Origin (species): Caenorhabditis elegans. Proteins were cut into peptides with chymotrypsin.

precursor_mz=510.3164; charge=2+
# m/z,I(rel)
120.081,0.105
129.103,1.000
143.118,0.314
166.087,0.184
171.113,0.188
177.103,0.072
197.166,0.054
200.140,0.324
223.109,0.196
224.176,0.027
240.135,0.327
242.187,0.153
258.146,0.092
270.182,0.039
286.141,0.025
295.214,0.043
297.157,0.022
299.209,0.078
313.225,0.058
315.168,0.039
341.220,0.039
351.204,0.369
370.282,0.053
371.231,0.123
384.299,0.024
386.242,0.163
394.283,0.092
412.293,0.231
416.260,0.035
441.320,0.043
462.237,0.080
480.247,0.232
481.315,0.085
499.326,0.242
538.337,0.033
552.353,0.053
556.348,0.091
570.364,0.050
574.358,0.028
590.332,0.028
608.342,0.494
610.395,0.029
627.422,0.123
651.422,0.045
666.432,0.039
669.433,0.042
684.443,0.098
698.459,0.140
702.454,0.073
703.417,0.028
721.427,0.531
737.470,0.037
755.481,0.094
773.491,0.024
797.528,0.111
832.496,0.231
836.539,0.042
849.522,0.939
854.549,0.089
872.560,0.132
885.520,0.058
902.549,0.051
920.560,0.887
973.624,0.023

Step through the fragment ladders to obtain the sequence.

With m/z 510.3164 and charge 2+, the precursor has a neutral mass of 1018.618 Da.

The y series is read from the C-terminus and starts from water plus a proton (19.018):
y1 166.087: +147.069 = F
y2 223.109: +57.022 = G
y3 351.204: +128.095 = K
y4 480.247: +129.043 = E
y5 608.342: +128.095 = K
y6 721.427: +113.085 = L/I
y7 849.522: +128.095 = K
y8 920.560: +71.038 = A
Interval from the last y ion to the full peptide (MH+): 99.07 = V

From the N-terminus, the b series, with one proton (1.007) as its origin:
b2 171.113: +170.106 = a gap that fits A + V, or G + L/I (order open)
b3 299.209: +128.096 = K
b4 412.293: +113.084 = L/I
b6 669.433: +257.140 = a gap that fits E + K, or R + T (order open)
b7 797.528: +128.095 = K
b8 854.549: +57.021 = G
The last b ion falls 147.07 short of MH+ minus water, which corresponds to F

VAKLKEKGF matches; calculated mass 1018.618 Da. The masses do not tell L from I, so that choice is not read from the ladders.

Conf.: firm, 99%
Interpreted peaks: 120.081 -> imm F; 143.118 -> a2; 166.087 -> y1; 171.113 -> b2; 200.140 -> internal AK; 223.109 -> y2; 240.135 -> internal KE-H2O; 242.187 -> internal KL; 258.146 -> internal KE; 297.157 -> internal EKG-H2O; 299.209 -> b3; 313.225 -> internal AKL; 315.168 -> internal EKG; 351.204 -> y3; 370.282 -> internal KLK; 371.231 -> internal LKE; 384.299 -> a4; 386.242 -> internal KEK; 394.283 -> b4-H2O; 412.293 -> b4; 416.260 -> y7-H2O 2+; 441.320 -> internal AKLK; 462.237 -> y4-H2O; 480.247 -> y4; 499.326 -> internal KLKE; 590.332 -> y5-H2O; 608.342 -> y5; 651.422 -> b6-H2O; 669.433 -> b6; 703.417 -> y6-H2O; 721.427 -> y6; 797.528 -> b7; 832.496 -> y7-NH3; 836.539 -> b8-H2O; 849.522 -> y7; 854.549 -> b8; 902.549 -> y8-H2O; 920.560 -> y8